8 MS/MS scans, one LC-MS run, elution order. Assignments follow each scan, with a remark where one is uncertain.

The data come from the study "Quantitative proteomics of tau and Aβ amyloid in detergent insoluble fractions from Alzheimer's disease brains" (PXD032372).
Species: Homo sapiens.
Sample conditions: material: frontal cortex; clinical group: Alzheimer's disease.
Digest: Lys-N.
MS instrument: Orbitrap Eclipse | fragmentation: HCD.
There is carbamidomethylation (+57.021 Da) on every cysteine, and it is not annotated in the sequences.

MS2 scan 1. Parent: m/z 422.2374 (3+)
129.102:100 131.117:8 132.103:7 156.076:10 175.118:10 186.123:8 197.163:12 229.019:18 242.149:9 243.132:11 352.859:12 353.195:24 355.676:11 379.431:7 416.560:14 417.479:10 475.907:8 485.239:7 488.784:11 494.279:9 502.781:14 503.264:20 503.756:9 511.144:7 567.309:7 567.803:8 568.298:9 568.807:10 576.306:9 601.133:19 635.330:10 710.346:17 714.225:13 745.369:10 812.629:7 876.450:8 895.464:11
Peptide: KLQGKPQSHEL
Probability correct: 0.99
Share of listed intensity explained: 30%
Explained peaks:
132.10	y(1)
485.24	y(4)
710.35	y(6)
355.68	y(6)++
895.46	y(8)
568.81	y(10)++
502.78	b(9)++
567.31	b(10)++
243.13	y(2)-H2O
503.26	y(9)-H2O++
503.76	y(9)-NH3++
494.28	b(9)-NH3++
416.56	precursor-NH3+++

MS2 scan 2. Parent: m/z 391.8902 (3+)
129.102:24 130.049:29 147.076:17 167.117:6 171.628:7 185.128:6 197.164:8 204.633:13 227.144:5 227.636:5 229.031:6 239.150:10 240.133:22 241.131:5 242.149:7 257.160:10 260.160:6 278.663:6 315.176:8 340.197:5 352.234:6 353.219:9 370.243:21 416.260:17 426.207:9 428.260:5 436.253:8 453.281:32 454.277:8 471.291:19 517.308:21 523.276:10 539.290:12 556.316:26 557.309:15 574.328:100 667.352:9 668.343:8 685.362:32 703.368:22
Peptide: KQLTEGTRLQ
Probability correct: 0.99
Share of listed intensity explained: 73%
Explained peaks:
147.08	y(1)
260.16	y(2)
416.26	y(3)
517.31	y(4)
574.33	y(5)
703.37	y(6)
257.16	b(2)
370.24	b(3)
471.29	b(4)
130.05	y(1)-NH3
242.15	y(2)-H2O
556.32	y(5)-H2O
278.66	y(5)-H2O++
685.36	y(6)-H2O
239.15	b(2)-H2O
240.13	b(2)-NH3
352.23	b(3)-H2O
353.22	b(3)-NH3
453.28	b(4)-H2O
227.14	b(4)-H2O++
227.64	b(4)-NH3++
315.18	int(GTR)
428.26	int(GTRL)

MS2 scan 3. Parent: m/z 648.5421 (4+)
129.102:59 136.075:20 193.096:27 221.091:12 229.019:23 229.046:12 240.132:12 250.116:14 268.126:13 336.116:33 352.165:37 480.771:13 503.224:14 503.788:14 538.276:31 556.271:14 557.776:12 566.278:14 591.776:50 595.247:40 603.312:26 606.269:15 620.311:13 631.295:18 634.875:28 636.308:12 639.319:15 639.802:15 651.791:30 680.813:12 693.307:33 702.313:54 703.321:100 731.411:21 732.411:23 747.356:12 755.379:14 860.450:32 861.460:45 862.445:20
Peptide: KM[+15.9949]EFHDQQELTPSTAEPSDQKE
Probability correct: 0.60
Explained peaks:
606.27	y(5)
703.32	y(6)
352.17	y(6)++
595.25	b(9)++
651.79	b(10)++
702.31	b(11)++
693.31	b(11)-H2O++
556.27	int(PSDQK)

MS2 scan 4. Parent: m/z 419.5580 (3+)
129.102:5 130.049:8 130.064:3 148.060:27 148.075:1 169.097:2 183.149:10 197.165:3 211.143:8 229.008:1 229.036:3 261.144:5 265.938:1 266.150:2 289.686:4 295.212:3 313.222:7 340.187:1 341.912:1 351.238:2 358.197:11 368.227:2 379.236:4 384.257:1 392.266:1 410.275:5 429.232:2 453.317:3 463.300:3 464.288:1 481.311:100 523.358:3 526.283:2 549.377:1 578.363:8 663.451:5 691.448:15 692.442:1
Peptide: KALPIQSFSHE
Probability correct: 0.90
Share of listed intensity explained: 20%
Explained peaks:
148.06	y(1)
313.22	b(3)
410.28	b(4)
523.36	b(5)
130.05	y(1)-H2O
295.21	b(3)-H2O
392.27	b(4)-H2O

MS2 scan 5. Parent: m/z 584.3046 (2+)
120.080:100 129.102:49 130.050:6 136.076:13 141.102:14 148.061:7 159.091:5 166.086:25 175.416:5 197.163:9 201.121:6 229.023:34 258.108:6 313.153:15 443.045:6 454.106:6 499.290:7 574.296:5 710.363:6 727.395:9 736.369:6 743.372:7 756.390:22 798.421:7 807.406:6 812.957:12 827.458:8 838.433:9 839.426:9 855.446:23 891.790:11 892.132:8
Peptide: KLQEQEVFF
Probability correct: 0.99
Share of listed intensity explained: 46%
Explained peaks:
166.09	y(1)
313.15	y(2)
499.29	b(4)
756.39	b(6)
855.45	b(7)
838.43	b(7)-NH3
827.46	a(7)
258.11	int(QE)
120.08	immonium F

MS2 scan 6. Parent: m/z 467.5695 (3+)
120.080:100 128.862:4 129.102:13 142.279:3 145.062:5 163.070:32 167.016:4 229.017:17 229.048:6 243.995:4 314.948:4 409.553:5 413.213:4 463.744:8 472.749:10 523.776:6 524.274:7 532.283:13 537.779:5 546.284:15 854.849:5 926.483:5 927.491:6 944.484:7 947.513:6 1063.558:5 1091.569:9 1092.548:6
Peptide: KGWRDVTTFFSG
Probability correct: 0.90
Share of listed intensity explained: 66%
Explained peaks:
163.07	y(2)
944.48	b(8)
472.75	b(8)++
1091.57	b(9)
546.28	b(9)++
145.06	y(2)-H2O
926.48	b(8)-H2O
463.74	b(8)-H2O++
537.78	b(9)-NH3++
1063.56	a(9)
120.08	immonium F
927.49	b(8)-H2O isotope

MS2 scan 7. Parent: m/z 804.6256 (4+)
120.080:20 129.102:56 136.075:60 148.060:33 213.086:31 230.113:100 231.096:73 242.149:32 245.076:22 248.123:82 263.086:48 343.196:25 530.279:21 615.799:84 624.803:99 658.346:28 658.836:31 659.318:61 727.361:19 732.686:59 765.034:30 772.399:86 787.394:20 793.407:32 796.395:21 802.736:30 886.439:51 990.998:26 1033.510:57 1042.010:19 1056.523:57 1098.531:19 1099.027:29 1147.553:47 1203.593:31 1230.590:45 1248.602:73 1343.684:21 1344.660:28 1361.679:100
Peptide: KPFPWGDGNHTLFHNPHVNPLPTGYEDE
Probability correct: 0.60
Explained peaks:
148.06	y(1)
263.09	y(2)
1098.53	b(19)++
732.69	b(19)+++
765.03	b(20)+++
1203.59	b(21)++
802.74	b(21)+++
245.08	y(2)-H2O
120.08	immonium F
136.08	immonium Y
1099.03	b(19)++ isotope

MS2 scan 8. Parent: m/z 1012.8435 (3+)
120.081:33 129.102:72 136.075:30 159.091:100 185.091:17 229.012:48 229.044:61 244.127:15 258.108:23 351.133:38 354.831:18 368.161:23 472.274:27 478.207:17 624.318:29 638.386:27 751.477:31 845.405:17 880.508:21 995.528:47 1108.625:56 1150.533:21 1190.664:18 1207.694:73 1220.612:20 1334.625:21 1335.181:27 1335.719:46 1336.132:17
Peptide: KLAPEVLEDLVQNTEFSEQELKQWY
Probability correct: 0.90
Share of listed intensity explained: 56%
Explained peaks:
368.16	y(2)
624.32	y(4)
638.39	b(6)
751.48	b(7)
880.51	b(8)
995.53	b(9)
1108.63	b(10)
1207.69	b(11)
1335.18	b(23)++
478.21	y(3)-H2O
1190.66	b(11)-NH3
258.11	int(EQ)
120.08	immonium F
136.08	immonium Y
159.09	immonium W